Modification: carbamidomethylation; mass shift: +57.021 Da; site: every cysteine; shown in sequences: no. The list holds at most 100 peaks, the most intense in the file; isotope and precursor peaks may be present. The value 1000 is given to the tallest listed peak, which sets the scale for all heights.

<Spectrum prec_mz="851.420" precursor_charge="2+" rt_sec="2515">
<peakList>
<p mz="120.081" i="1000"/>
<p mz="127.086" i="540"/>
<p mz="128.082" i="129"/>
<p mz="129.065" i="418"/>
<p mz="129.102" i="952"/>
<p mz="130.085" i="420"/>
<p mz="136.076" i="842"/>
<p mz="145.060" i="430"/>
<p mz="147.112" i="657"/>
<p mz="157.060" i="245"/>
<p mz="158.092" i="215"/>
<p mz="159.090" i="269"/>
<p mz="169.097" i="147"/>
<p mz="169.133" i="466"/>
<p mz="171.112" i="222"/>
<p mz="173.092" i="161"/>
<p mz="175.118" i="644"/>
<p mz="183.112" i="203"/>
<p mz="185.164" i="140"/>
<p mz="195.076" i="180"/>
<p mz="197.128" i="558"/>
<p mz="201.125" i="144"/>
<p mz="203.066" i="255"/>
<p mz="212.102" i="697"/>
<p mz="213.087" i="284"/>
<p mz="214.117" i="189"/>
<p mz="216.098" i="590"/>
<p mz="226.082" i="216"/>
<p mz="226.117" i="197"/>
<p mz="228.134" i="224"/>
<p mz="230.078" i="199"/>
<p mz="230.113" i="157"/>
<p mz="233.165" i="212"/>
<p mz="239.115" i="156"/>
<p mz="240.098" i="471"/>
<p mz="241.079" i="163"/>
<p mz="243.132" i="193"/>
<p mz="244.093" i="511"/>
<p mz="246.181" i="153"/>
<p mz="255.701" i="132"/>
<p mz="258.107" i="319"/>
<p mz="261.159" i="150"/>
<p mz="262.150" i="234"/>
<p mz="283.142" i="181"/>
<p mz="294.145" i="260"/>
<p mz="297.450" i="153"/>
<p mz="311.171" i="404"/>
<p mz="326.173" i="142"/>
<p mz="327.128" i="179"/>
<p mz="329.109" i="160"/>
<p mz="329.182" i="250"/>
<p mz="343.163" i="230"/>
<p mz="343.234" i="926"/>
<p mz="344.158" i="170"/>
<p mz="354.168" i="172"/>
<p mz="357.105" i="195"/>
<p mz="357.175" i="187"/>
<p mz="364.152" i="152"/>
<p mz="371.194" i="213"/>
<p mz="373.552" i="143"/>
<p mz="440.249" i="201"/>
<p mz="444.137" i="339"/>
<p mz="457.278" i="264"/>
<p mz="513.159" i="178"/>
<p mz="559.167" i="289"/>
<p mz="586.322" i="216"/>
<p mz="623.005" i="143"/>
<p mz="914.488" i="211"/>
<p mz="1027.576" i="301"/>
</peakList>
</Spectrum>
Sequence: SGSDDNVISQIENPVK
ID confidence: 0.99
Modifications: none
Molecular formula: C70H116N20O29
Calculated monoisotopic mass: 1700.8217 Da
Matched intensity: 31%
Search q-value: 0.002
Measured neutral mass: 1700.825 Da
Stretches of unproven order: S1-G2, S3-V7, S9-I11
Labelled peaks: 129.102 (y1-H2O); 343.234 (y3); 147.112 (y1); 145.060 (b2); 130.085 (y1-NH3); 311.171 (int NPV); 444.137 (b5-H2O); 1027.576 (y9); 559.167 (b6-NH3); 457.278 (y4); 329.182 (int ISQ); 586.322 (y5); 371.194 (int QIE); 914.488 (y8); 440.249 (y4-NH3); 357.175 (int IEN); 329.109 (b4-H2O); 246.181 (y2)

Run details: The protease used was trypsin. Tandem mass spectra were obtained by HCD.